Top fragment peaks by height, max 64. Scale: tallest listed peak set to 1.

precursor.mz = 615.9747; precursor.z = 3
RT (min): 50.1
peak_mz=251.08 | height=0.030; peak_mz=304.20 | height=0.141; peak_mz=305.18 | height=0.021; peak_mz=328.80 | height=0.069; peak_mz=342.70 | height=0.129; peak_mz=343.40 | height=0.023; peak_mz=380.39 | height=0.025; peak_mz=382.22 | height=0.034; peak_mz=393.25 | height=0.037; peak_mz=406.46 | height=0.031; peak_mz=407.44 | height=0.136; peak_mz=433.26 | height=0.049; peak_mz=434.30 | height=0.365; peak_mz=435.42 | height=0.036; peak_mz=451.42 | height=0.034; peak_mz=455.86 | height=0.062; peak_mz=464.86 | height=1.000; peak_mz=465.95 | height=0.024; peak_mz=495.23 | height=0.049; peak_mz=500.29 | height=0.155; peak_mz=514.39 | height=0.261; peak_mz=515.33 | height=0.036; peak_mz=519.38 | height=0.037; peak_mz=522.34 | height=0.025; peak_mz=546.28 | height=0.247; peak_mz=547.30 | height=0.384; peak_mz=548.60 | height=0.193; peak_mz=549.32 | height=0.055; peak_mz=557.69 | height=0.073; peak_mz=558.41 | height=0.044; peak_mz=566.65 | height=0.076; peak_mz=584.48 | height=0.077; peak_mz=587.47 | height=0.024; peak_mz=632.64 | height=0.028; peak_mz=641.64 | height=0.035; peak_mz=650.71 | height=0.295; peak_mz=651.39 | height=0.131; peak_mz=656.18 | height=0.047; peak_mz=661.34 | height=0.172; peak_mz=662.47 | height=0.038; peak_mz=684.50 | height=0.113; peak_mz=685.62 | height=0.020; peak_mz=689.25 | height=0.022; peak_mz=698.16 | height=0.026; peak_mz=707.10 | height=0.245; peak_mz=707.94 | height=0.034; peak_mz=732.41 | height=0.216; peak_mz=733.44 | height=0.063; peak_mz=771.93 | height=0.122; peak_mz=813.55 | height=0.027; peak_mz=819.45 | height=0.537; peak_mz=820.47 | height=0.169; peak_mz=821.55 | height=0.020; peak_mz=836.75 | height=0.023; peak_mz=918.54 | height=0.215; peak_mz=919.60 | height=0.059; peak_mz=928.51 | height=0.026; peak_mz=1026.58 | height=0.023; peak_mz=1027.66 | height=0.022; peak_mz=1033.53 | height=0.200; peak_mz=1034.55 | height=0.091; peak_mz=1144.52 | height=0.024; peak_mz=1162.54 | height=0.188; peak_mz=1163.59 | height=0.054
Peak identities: 304.20 y2 | 342.70 b3(2+) | 407.44 b4(2+) | 433.26 y3 | 434.30 b1 | 435.42 b1 isotope | 464.86 b5(2+) | 514.39 b6(2+) | 519.38 a2 | 546.28 y4 | 547.30 b2 | 650.71 b9(2+) or y11(2+) | 661.34 y5 | 662.47 y5 isotope | 684.50 b3 | 685.62 b3 isotope | 707.10 y12(2+) | 732.41 y6 | 733.44 y6 isotope | 771.93 b11(2+) | 813.55 b4 | 819.45 y7 | 820.47 y7 isotope | 918.54 y8 | 919.60 y8 isotope | 928.51 b5 | 1033.53 y9 | 1034.55 y9 isotope | 1144.52 y10-H2O | 1162.54 y10 | 1163.59 y10 isotope
Best hit: (+304.21)-ELHEDVSADLEER (99%)
Formula: C70[13C]7H124N21[15N]O30
Monoisotopic mass: 1844.9059 Da
Bond coverage: 11 of 12
From protein: Gem-associated protein 5 (Gemin5, D3ZGD0)
Precursor neutral mass: 1844.902 Da

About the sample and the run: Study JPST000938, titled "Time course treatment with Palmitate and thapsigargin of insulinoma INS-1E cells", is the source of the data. Biological source: Rattus rattus. Experimental condition: material: INS-1E insulinoma cells; strain: INS-1E. Peptides were produced with trypsin as the protease. Instrument and fragmentation method: LTQ Orbitrap Velos, CID. Fragment masses are of low resolution, good to about 0.5 m/z.